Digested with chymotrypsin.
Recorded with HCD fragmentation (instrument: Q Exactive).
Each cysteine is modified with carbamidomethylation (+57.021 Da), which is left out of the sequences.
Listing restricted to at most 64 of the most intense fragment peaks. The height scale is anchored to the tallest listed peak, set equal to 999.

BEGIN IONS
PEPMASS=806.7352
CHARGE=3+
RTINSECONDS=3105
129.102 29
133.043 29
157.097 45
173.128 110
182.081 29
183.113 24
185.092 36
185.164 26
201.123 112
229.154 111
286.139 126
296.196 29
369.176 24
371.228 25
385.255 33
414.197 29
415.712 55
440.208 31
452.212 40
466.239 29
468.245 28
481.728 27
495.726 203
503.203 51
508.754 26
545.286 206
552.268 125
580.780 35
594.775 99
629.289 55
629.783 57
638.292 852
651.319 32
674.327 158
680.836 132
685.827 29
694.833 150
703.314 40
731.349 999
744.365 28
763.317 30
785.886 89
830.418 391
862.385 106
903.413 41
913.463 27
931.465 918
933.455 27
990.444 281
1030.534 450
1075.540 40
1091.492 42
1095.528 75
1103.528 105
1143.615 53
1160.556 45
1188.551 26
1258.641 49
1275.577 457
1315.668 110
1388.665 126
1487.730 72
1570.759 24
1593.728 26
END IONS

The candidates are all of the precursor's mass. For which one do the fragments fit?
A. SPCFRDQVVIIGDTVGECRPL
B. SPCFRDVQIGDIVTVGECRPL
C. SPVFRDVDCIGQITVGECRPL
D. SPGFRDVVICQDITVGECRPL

Select B (SPCFRDVQIGDIVTVGECRPL).

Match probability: 99%
Explained peaks: 731.35 (y6); 931.47 (y8); 638.29 (b11++); 1275.58 (b11); 1030.53 (y9); 830.42 (y7); 990.44 (b8); 545.29 (y4); 495.73 (b8++); 674.33 (y5); 694.83 (b12++); 1388.67 (b12); 286.14 (IGD internal); 552.27 (b9++); 201.12 (VT internal); 229.15 (y2); 1315.67 (y12); 173.13 (VT-CO internal); 862.39 (b7); 1103.53 (b9); 785.89 (b14-H2O++); 1095.53 (b19++); 1487.73 (b13); 629.78 (b11-NH3++); 415.71 (y7++); 629.29 (b11-H2O++); 1143.62 (y10); 503.20 (GECR internal); 1258.64 (y11); 157.10 (a2); 1160.56 (b10); 1075.54 (a9); 185.09 (b2); 580.78 (b10++); 385.26 (y3); 763.32 (b6); 685.83 (b12-H2O++); 466.24 (y8++); 414.20 (QIGD internal); 133.04 (imm(C(cam))); 744.37 (b13++); 913.46 (y8-H2O); 183.11 (VT-H2O internal); 1570.76 (b14-H2O)